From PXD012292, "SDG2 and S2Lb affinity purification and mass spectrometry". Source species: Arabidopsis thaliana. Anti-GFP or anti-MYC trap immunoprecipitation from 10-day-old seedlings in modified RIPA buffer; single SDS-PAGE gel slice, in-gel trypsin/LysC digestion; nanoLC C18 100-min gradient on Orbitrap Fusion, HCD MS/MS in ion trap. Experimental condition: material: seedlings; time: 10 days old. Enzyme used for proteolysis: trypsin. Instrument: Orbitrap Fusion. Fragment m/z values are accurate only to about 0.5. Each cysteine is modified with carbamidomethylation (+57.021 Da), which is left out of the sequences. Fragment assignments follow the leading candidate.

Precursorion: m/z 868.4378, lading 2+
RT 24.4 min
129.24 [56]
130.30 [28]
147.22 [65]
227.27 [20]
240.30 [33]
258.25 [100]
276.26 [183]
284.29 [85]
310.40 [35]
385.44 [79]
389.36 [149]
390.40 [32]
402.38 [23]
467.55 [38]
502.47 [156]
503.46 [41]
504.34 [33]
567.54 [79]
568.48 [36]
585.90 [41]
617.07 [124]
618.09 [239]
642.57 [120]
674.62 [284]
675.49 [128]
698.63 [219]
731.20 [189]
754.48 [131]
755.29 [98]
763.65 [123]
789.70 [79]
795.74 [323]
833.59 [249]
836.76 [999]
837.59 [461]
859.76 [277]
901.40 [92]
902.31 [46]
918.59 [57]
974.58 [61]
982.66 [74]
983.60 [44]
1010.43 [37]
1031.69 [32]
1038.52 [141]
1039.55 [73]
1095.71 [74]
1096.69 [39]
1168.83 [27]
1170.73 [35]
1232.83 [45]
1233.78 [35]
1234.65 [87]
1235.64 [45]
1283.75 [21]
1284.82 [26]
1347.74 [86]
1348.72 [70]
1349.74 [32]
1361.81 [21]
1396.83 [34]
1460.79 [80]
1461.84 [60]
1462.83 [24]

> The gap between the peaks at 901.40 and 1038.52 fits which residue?
The gap is 137.12, which matches histidine (H), residue mass 137.06.

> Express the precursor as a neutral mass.
Take the m/z, subtract 1.00728, multiply what remains by 2, and you get 1734.861 Da.

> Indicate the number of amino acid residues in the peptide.
15 residues in total.

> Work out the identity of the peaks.
129.24 = y1-18; 147.22 = y1; 258.25 = y2-18; 276.26 = y2; 389.36 = y3; 390.40 = y3+i; 502.47 = y4; 503.46 = y4+i; 617.07 = y10(2+); 618.09 = b11(2+); 674.62 = b12(2+); 698.63 = y6; 731.20 = b13(2+); 754.48 = b7; 789.70 = y13(2+); 795.74 = b14(2+); 859.76 = precursor-18(2+); 901.40 = b8; 902.31 = b8+i; 982.66 = y8; 983.60 = y8+i; 1010.43 = a9; 1038.52 = b9; 1039.55 = b9+i; 1095.71 = y9; 1096.69 = y9+i; 1232.83 = y10; 1233.78 = y10+i; 1234.65 = b11; 1235.64 = b11+i; 1347.74 = b12; 1348.72 = b12+i; 1361.81 = y11; 1460.79 = b13; 1461.84 = b13+i

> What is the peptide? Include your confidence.
ASSEEHLM[Oxidation]HPVLIEK (confident)

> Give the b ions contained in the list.
b7, b8, b9, b11, b12, b13 and b14.

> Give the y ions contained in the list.
y1, y2, y3, y4, y6, y8, y9, y10, y11 and y13.

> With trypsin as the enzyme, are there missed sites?
None.

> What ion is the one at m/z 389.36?
Identity of m/z 389.36: y3 - the last 3 residues (IEK), charge 1+.